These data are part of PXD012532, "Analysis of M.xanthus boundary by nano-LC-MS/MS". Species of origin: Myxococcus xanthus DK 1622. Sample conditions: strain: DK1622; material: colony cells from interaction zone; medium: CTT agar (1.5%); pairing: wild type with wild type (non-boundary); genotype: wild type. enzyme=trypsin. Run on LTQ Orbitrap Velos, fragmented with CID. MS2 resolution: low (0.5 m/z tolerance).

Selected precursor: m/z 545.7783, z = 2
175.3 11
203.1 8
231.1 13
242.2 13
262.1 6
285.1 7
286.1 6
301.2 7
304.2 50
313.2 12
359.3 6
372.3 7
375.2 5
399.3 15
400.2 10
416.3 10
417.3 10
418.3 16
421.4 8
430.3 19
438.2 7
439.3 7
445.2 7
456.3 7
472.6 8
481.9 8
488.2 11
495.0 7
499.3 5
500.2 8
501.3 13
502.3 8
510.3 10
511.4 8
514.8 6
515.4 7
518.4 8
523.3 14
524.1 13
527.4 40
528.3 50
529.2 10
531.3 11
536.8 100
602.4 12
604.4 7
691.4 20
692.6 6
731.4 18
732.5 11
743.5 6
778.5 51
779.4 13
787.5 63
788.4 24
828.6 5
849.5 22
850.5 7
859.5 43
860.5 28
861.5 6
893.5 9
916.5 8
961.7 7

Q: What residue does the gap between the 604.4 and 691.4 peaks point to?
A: The observed gap, 87.0, agrees with the residue mass of serine (S), 87.0.

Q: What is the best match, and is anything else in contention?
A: AGLASSNDVTR
ID confidence: secure, 99%

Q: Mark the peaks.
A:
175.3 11 y1
203.1 8 none
231.1 13 none
242.2 13 b3
262.1 6 none
285.1 7 none
286.1 6 none
301.2 7 none
304.2 50 none
313.2 12 b4
359.3 6 none
372.3 7 a5
375.2 5 y3
399.3 15 none
400.2 10 none
416.3 10 none
417.3 10 none
418.3 16 none
421.4 8 none
430.3 19 none
438.2 7 none
439.3 7 none
445.2 7 none
456.3 7 none
472.6 8 none
481.9 8 y9^2
488.2 11 none
495.0 7 none
499.3 5 none
500.2 8 none
501.3 13 none
502.3 8 none
510.3 10 y10^2
511.4 8 none
514.8 6 none
515.4 7 none
518.4 8 none
523.3 14 none
524.1 13 none
527.4 40 none
528.3 50 none
529.2 10 none
531.3 11 none
536.8 100 parent-H2O^2
602.4 12 none
604.4 7 y5
691.4 20 y6
692.6 6 y6 M+1
731.4 18 none
732.5 11 none
743.5 6 none
778.5 51 y7
779.4 13 y7 M+1
787.5 63 none
788.4 24 none
828.6 5 none
849.5 22 y8
850.5 7 y8 M+1
859.5 43 none
860.5 28 none
861.5 6 none
893.5 9 none
916.5 8 b10
961.7 7 none

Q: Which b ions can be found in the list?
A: b3, b4 and b10.

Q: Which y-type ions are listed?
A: y1, y3, y5, y6, y7, y8, y9 and y10.

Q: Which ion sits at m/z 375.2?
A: The m/z 375.2 peak is y3, meaning the last 3 residues (VTR), charge 1+.